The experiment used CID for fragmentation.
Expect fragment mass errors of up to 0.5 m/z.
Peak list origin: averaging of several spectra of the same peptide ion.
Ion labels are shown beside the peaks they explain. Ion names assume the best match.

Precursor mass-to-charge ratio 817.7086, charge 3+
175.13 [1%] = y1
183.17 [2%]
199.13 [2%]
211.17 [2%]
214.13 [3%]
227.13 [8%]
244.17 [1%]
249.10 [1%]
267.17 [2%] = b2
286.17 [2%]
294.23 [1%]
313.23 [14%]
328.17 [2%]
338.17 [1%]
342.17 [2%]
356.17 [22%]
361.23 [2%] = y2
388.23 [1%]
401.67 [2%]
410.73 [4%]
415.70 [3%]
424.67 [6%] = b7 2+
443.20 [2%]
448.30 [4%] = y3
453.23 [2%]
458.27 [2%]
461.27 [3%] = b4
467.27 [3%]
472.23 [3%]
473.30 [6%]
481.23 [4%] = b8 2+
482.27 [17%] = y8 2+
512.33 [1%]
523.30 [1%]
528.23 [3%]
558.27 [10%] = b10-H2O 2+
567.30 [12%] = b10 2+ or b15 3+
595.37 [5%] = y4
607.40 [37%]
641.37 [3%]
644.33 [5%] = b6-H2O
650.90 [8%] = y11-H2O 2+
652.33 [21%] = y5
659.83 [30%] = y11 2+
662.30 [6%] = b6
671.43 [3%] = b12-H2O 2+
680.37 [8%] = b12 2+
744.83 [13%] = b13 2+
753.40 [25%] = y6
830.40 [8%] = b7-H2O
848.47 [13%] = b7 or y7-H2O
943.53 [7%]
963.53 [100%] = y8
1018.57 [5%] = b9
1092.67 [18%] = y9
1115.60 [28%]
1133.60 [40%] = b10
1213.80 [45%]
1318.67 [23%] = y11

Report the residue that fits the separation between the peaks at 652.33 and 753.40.
It works out to 101.07, which fits threonine (T) (residue mass 101.05).

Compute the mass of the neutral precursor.
Mass (neutral) 2450.104 Da, computed as (m/z − 1.00728) × 3.

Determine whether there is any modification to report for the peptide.
No modification to report.

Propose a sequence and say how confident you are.
EHGHSNWLGDPEEPLTGFSWR
Assignment confidence: very high

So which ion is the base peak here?
The peak at m/z 963.53 is y8: the last 8 residues (PLTGFSWR), charge 1+.

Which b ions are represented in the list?
b2, b4, b6, b7, b8, b9, b10, b12 and b13.